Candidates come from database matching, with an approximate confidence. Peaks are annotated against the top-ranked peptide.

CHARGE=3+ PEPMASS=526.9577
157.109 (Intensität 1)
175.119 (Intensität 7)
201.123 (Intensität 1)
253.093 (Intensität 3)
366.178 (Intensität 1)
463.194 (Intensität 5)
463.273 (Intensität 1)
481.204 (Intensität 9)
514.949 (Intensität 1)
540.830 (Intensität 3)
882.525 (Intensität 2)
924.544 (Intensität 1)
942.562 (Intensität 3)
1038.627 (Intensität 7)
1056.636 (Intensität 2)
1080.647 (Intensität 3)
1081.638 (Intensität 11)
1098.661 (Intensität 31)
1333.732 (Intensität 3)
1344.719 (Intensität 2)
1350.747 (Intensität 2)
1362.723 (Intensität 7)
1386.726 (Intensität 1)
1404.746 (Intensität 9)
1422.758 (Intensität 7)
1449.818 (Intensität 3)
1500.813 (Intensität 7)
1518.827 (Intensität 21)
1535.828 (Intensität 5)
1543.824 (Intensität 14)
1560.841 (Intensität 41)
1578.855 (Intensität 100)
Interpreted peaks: {"175.119": "y1 +R", "1098.661": "y9", "1350.747": "y11 +HD", "1449.818": "y12 +V", "366.178": "b3 +EVH", "481.204": "b4 +D", "1404.746": "b12", "157.109": "y1-H2O", "1080.647": "y9-H2O", "1081.638": "y9-NH3", "540.830": "y9-H2O^2+", "1333.732": "y11-NH3", "463.194": "b4-H2O", "1386.726": "b12-H2O", "201.123": "a2", "1578.855": "prec"}
Best candidate: EVHDPRRASVTRR - probable
Mods: none | Explained intensity: 61% | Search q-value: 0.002 | Protein's organism: Homo sapiens | Neutral mass: 1577.851 Da

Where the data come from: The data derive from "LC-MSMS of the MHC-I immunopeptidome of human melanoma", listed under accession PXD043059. Species sampled: Homo sapiens. Experimental condition: extract: MHC class I immunoprecipitated peptides. Enzyme field: none; sample not digested. For these measurements the instrument was orbitrap.